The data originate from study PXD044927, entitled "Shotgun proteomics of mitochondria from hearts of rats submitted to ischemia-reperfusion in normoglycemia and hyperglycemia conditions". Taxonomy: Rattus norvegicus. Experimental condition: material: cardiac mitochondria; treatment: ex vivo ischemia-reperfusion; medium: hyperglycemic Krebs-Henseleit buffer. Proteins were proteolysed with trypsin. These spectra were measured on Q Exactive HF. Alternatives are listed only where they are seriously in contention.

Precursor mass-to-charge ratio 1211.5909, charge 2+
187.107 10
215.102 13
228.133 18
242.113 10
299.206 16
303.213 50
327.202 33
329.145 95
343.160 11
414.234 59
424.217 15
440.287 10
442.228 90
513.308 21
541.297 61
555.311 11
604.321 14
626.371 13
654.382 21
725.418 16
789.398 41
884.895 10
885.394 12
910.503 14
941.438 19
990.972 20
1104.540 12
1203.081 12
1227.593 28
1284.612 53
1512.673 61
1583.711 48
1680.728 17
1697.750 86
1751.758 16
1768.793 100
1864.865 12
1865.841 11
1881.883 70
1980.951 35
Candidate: DVGGIVLANAC[Nethylmaleimide]GPC[Nethylmaleimide]IGQWDRK
Certainty: 0.99
Formula: C105H164N30O32S2; Precursor mass error: +4.3 ppm; Share of listed intensity explained: 91%; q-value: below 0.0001; Observed mass: 2421.167 Da
Assignments: y14 (1768.793); b4 (329.145); b5 (442.228); y13 (1697.750); y15 (1881.883); b6 (541.297); y11 (1512.673); a5 (414.234); y10 (1284.612); y2 (303.213); y12 (1583.711); y6 (789.398); y16 (1980.951); int. VGGI (327.202); y9 (1227.593); b7 (654.382); y16++ (990.972); y15++ (941.438); int. GGI (228.133); y13-NH3 (1680.728); y14-NH3 (1751.758); b8 (725.418); b5-H2O (424.217); b10 (910.503); y4 (604.321); b2 (215.102); y19++ (1104.540); p-NH3++ (1203.081); y14++ iso1 (885.394); a2 (187.107); y14++ (884.895)